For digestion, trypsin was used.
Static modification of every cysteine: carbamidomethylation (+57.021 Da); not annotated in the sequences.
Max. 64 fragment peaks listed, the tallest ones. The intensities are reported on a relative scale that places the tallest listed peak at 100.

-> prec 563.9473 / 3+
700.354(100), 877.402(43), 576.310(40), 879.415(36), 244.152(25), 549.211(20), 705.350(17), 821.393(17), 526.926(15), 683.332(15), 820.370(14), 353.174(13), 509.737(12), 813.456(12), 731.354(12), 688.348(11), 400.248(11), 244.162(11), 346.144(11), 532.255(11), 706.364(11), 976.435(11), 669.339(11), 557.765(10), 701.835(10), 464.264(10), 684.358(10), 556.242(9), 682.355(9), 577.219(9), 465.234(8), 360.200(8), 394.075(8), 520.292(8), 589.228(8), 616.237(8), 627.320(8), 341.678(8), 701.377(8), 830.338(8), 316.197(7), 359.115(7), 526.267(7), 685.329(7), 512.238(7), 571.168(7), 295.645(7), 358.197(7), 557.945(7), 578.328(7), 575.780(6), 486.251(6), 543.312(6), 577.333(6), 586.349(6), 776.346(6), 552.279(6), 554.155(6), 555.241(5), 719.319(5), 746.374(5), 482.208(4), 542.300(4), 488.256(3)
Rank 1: KEGLNTGLGDEGGFAPK
Assignment confidence: firm
Modifications: none; Formula: C73H116N20O26; Precursor error: -10.0 ppm; Bonds covered: 8 of 16; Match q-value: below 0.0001; Observed mass: 1688.820 Da
Fragment matches:
700.354(100) (b7), 877.402(43) (y9), 576.310(40) (y6), 879.415(36) (unknown), 244.152(25) (unknown), 549.211(20) (unknown), 705.350(17) (y7), 821.393(17) (unknown), 526.926(15) (unknown), 683.332(15) (b7-NH3), 820.370(14) (y8), 353.174(13) (y7 2+), 509.737(12) (unknown), 813.456(12) (b8), 731.354(12) (unknown), 688.348(11) (y14 2+), 400.248(11) (unknown), 244.162(11) (y2), 346.144(11) (unknown), 532.255(11) (unknown), 706.364(11) (unknown), 976.435(11) (unknown), 669.339(11) (unknown), 557.765(10) (b11 2+), 701.835(10) (unknown), 464.264(10) (unknown), 684.358(10) (unknown), 556.242(9) (unknown), 682.355(9) (b7-H2O), 577.219(9) (unknown), 465.234(8) (unknown), 360.200(8) (unknown), 394.075(8) (unknown), 520.292(8) (unknown), 589.228(8) (unknown), 616.237(8) (unknown), 627.320(8) (unknown), 341.678(8) (b7-H2O 2+), 701.377(8) (unknown), 830.338(8) (unknown), 316.197(7) (unknown), 359.115(7) (int(GDEG)), 526.267(7) (unknown), 685.329(7) (unknown), 512.238(7) (unknown), 571.168(7) (unknown), 295.645(7) (unknown), 358.197(7) (unknown), 557.945(7) (prec-H2O 3+), 578.328(7) (unknown), 575.780(6) (unknown), 486.251(6) (unknown), 543.312(6) (unknown), 577.333(6) (unknown), 586.349(6) (unknown), 776.346(6) (unknown), 552.279(6) (unknown), 554.155(6) (unknown), 555.241(5) (unknown), 719.319(5) (unknown), 746.374(5) (unknown), 482.208(4) (unknown), 542.300(4) (b5), 488.256(3) (unknown)